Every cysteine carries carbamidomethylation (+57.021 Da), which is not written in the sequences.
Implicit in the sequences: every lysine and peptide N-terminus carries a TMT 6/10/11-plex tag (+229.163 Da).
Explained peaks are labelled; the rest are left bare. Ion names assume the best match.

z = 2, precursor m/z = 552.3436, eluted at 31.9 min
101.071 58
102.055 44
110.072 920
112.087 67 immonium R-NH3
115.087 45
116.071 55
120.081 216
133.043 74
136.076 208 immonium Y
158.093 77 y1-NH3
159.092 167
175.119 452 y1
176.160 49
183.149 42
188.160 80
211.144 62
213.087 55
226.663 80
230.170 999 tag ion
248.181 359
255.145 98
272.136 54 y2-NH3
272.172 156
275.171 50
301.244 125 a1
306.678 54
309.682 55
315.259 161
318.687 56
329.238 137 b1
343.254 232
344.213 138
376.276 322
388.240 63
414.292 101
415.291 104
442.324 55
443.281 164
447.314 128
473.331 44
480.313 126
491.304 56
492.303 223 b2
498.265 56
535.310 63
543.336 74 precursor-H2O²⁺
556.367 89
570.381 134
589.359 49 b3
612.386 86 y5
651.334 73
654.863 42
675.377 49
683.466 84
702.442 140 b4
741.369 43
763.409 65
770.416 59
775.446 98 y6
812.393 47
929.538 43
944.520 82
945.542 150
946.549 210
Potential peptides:
1) VYPLINR: very strong
Mass error: +2.2 ppm
Intensity explained: 33%
Backbone bonds with an ion: 5 of 6
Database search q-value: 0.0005
Source protein: Mitogen-activated protein kinase kinase kinase kinase 4 (MAP4K4, O95819)
Species: Homo sapiens
Observed mass: 1102.673 Da
Residues whose order the peaks leave open: I5-N6

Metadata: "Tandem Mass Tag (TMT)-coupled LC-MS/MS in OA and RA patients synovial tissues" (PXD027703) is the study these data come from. Taxonomy: Homo sapiens. Experimental condition: run type: fraction series; material: synovial tissue; mixed groups: rheumatoid arthritis pools and osteoarthritis pools; extract: high pH reversed-phase peptide fraction. Peptides were produced with trypsin as the protease. Peptides were fragmented with HCD and the spectra were recorded on Q Exactive.